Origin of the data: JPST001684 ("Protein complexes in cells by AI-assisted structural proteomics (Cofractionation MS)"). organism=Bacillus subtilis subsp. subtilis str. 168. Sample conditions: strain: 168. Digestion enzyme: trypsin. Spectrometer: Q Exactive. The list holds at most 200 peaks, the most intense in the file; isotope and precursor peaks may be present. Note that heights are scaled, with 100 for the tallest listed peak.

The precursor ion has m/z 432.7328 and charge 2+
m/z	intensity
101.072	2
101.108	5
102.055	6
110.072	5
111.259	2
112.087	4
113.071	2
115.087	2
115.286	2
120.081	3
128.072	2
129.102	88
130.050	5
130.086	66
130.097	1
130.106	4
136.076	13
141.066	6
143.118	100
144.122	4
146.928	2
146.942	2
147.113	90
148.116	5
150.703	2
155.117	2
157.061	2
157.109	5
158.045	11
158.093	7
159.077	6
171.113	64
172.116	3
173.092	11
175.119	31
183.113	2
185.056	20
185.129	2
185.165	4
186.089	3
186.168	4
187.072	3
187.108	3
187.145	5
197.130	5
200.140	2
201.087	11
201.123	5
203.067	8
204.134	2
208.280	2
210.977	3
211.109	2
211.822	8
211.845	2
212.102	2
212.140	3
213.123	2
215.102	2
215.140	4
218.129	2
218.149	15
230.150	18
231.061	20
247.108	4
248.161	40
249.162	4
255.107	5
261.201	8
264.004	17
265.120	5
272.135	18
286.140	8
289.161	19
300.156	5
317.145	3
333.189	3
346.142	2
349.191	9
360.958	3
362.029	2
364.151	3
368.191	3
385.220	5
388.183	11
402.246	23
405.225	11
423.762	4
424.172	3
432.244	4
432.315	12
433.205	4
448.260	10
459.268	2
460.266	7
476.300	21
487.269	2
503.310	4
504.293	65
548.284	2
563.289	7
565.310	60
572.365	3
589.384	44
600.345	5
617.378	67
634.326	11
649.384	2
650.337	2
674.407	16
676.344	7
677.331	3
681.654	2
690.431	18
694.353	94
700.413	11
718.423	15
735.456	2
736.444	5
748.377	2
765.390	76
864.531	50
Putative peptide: VAEYLNR
Probability: 99%
Competing matches: none in contention
PTMs: none; Molecular formula: C38H61N11O12; Share of listed intensity explained: 35%; Bond coverage: 6 of 6; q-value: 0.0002; Protein match: Uncharacterized protein YaaO (yaaO, P37536)
Identified fragments: 102.055 [Imm-E], 112.087 [Imm-R-NH3], 136.076 [Imm-Y], 143.118 [a2], 144.122 [a2+i], 157.109 [y1-H2O], 158.093 [y1-NH3], 171.113 [b2], 172.116 [b2+i], 175.119 [y1], 272.135 [y2-NH3], 289.161 [y2], 300.156 [b3], 346.142 [internal-AEY-H2O], 364.151 [internal-AEY], 385.220 [y3-NH3], 402.246 [y3], 548.284 [y4-NH3], 565.310 [y4], 676.344 [y5-H2O], 677.331 [y5-NH3], 694.353 [y5], 765.390 [y6]